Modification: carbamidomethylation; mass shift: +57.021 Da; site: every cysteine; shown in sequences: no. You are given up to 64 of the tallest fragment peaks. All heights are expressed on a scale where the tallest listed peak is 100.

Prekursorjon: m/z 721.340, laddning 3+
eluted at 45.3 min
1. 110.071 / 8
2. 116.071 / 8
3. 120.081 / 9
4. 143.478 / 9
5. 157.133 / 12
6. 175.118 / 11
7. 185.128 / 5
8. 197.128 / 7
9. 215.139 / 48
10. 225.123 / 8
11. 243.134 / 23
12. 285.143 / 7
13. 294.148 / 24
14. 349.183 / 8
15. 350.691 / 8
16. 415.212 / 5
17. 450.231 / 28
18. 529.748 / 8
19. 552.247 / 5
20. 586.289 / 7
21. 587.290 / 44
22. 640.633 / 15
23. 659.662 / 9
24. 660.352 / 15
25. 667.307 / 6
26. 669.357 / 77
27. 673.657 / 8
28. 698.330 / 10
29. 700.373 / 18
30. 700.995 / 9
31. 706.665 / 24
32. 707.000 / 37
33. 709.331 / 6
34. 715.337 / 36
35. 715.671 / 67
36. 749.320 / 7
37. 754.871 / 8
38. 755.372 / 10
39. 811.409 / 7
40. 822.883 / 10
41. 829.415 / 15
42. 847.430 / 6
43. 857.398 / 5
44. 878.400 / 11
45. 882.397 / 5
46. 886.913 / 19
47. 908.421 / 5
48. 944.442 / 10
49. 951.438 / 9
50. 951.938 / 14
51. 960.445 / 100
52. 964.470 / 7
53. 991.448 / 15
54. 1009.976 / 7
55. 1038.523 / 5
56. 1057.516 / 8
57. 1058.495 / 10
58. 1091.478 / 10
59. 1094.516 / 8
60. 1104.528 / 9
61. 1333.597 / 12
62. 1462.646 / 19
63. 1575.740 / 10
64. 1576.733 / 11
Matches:
  (ac)-TVFQSRDDINDEIHTSSR	0.80
  something else	0.20
Peak labels:
m/z 110.07: imm H
m/z 116.07: a1
m/z 120.08: imm F
m/z 175.12: y1
m/z 215.14: a2
m/z 225.12: b2-H2O
m/z 243.13: b2
m/z 285.14: y5-H2O++
m/z 294.15: y5++
m/z 349.18: y3
m/z 350.69: y6++
m/z 415.21: y7++
m/z 450.23: y4
m/z 529.75: y9++
m/z 586.29: y10++
m/z 587.29: y5
m/z 640.63: y16+++
m/z 667.31: b11++
m/z 673.66: y17+++
m/z 700.37: y6
m/z 715.34: p-H2O+++
m/z 715.67: p-NH3+++
m/z 811.41: y7-H2O
m/z 822.88: y14++
m/z 829.42: y7
m/z 878.40: y15-NH3++
m/z 886.91: y15++
m/z 944.44: y8
m/z 951.44: y16-H2O++
m/z 951.94: y16-NH3++
m/z 960.45: y16++
m/z 991.45: b8
m/z 1009.98: y17++
m/z 1058.50: y9
m/z 1104.53: b9
m/z 1333.60: b11
m/z 1462.65: b12
m/z 1575.74: b13
m/z 1576.73: b13 iso1

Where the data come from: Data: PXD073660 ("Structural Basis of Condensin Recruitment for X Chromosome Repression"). The sample was sourced from Caenorhabditis elegans. The sample: treatment: BS3 cross-linking; dose: 0.5 mM BS3; extract: in-gel trypsin digest of cross-linked bands. Cleavage enzyme: trypsin. Analysis was carried out on Orbitrap Ascend.